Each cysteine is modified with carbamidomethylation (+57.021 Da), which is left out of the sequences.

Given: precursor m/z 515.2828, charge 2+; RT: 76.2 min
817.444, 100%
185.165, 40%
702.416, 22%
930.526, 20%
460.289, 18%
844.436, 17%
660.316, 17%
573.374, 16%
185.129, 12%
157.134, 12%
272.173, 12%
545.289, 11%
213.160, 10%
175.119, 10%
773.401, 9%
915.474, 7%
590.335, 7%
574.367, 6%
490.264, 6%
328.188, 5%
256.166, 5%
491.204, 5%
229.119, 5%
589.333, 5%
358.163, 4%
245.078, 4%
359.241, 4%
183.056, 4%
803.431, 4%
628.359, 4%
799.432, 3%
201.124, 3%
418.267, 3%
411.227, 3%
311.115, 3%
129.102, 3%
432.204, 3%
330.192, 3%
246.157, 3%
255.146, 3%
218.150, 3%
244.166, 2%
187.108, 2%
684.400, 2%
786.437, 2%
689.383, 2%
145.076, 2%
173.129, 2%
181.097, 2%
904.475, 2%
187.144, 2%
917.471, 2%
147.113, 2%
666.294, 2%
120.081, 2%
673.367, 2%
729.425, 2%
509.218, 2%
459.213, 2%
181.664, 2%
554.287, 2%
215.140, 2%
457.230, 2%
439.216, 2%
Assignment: LAALDLCPR via the M+1 peak
ID confidence: high
Could also be: [+42.0106]-VDAEIVVSR [very low]
Another sequence also explains some of the peaks.
PTMs: only the fixed ones | Monoisotopic mass: 1027.5485 Da | Matched intensity: 24% | Order taken from the database: none
Peak annotations (top candidate): 175.119 -> y1 | 272.173 -> y2 | 432.204 -> y3 | 545.289 -> y4 | 660.316 -> y5 | 773.401 -> y6 | 844.436 -> y7 | 915.474 -> y8 | 185.129 -> b2 | 256.166 -> b3 | 255.146 -> y2-NH3 | 157.134 -> a2
Probable second peptide in the scan: VLDELTLAR (2+, m/z 515.30): 213.160 -> b2 | 246.157 -> y2 | 328.188 -> b3 | 359.241 -> y3 | 457.230 -> b4 | 460.289 -> y4 | 573.374 -> y5 | 702.416 -> y6 | 817.444 -> y7 | 930.526 -> y8

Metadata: Sample from Mycobacterium tuberculosis H37Rv. The digesting enzyme was trypsin. Run on Orbitrap Eclipse.